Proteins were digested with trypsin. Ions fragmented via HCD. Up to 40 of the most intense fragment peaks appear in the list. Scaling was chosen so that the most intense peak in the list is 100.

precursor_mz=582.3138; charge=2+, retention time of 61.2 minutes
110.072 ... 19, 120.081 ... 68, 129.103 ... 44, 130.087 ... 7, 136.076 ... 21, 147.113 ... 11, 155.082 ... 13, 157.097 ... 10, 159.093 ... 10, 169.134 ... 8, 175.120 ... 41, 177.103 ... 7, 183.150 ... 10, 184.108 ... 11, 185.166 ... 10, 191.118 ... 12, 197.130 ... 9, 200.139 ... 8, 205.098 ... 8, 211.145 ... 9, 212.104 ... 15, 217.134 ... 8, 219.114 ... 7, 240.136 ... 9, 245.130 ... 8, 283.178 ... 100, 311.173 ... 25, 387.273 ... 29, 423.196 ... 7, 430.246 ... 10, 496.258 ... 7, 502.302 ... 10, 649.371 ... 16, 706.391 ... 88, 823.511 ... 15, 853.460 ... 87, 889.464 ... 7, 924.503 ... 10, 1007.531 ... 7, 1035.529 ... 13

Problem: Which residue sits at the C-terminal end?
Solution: Arginine [R].

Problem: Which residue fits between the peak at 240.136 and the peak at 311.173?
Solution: Difference 71.037, in line with alanine (A) (residue mass 71.037).

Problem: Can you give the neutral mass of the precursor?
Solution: Result 1162.613 Da; calc: (m/z − 1.00728) × 2.

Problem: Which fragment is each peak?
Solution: 175.12 [y1 +R], 387.27 [y3 +LV], 502.30 [y4 +D], 649.37 [y5 +F], 706.39 [y6 +G], 853.46 [y7 +F], 924.50 [y8 +A], 1007.53 [y9 +T[-18.0106]], 157.10 [b2 +GV], 240.14 [b3 +T[-18.0106]], 311.17 [b4 +A], 129.10 [a2], 283.18 [a4], 155.08 [T[-18.0106]A internal], 177.10 [FG-CO internal], 191.12 [AF-CO internal], 205.10 [FG internal], 219.11 [AF internal], 120.08 [imm F]

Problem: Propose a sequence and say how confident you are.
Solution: GVT[-18.0106]AFGFDLVR
Estimated confidence: highly likely, 90%

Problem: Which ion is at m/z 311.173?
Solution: mz=311.173; ion=b4; description=the first 4 residues (GVTA), charge 1+